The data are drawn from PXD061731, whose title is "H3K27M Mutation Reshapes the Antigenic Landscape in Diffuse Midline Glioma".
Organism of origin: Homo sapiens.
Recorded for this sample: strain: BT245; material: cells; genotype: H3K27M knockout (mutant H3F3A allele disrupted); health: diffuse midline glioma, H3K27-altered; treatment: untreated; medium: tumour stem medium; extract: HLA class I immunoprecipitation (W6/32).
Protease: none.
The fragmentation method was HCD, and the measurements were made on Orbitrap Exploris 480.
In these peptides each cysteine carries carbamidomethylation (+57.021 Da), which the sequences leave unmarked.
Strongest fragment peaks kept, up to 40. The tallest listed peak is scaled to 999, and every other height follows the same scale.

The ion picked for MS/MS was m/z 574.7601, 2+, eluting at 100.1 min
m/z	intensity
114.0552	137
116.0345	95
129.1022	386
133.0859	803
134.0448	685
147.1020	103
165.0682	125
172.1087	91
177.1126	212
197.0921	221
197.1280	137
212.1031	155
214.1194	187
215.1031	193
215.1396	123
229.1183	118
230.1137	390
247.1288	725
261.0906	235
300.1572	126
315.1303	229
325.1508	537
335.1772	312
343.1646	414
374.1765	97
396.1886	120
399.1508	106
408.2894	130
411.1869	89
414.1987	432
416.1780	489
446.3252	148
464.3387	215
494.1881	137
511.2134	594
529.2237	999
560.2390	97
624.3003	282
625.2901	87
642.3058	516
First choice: [+42.0106]-ATQADLMELD
Match confidence: 99%
PTMs: acetylation on the N-terminus
Formula: C47H77N11O20S
Precursor mass error: -0.9 ppm
Intensity explained: 69%
Bonds covered: 8 of 9
Residues whose order the peaks leave open: M7-E8
Fragment ions:
114.0552	137	b1
116.0345	95	y1-H2O
129.1022	386	n/a
133.0859	803	n/a
134.0448	685	y1
147.1020	103	n/a
165.0682	125	n/a
172.1087	91	n/a
177.1126	212	n/a
197.0921	221	b2-H2O
197.1280	137	n/a
212.1031	155	internal TQ-H2O
214.1194	187	n/a
215.1031	193	b2
215.1396	123	n/a
229.1183	118	y2-H2O
230.1137	390	internal TQ
247.1288	725	y2
261.0906	235	internal ME
300.1572	126	internal ADL
315.1303	229	internal QAD
325.1508	537	b3-H2O
335.1772	312	n/a
343.1646	414	b3
374.1765	97	internal LME
396.1886	120	b4-H2O
399.1508	106	n/a
408.2894	130	n/a
411.1869	89	n/a
414.1987	432	b4
416.1780	489	internal TQAD
446.3252	148	n/a
464.3387	215	n/a
494.1881	137	n/a
511.2134	594	b5-H2O
529.2237	999	b5
560.2390	97	n/a
624.3003	282	b6-H2O
625.2901	87	n/a
642.3058	516	b6